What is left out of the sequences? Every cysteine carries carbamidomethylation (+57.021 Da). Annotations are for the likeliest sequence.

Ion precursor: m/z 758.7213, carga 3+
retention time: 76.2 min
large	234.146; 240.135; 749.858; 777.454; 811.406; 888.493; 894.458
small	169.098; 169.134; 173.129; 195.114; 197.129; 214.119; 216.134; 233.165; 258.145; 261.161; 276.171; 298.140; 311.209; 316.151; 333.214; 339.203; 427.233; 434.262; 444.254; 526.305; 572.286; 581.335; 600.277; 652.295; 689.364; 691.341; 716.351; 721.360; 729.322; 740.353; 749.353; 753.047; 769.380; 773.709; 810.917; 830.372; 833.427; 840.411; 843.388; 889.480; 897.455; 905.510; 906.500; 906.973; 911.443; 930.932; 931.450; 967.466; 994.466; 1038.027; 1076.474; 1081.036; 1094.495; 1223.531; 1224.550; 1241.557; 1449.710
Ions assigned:
y2 234.15
y3 333.21
y4 434.26
y5 581.34
y7 777.45
y8 905.51
y18^2+ 1081.04
b3 316.15
b5 600.28
b6 729.32
b7 830.37
b9 1094.50
b10 1241.56
b12^2+ 749.35
y2-18 216.13
y8-17 888.49
y8-18^2+ 444.25
b3-18 298.14
b9-18 1076.47
b10-18 1223.53
b12-18^2+ 740.35
a2 173.13
a5 572.29
precursor-17^3+ 753.05
PV-28 internal 169.13
PV internal 197.13
FK internal 276.17
b12^2+ 13C 749.86
Best hit: ISDFHETYTFKQPVFTVSK, probability 99%
Precursor mass error: +2.3 ppm
Backbone bonds with an ion: 13 of 18
Source protein: BCL-6 corepressor (BCOR, Q6W2J9)
Protein's organism: Homo sapiens
Observed mass: 2273.142 Da

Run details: The specimen is from Homo sapiens. Proteins were cut into peptides with trypsin. Fragmentation: HCD.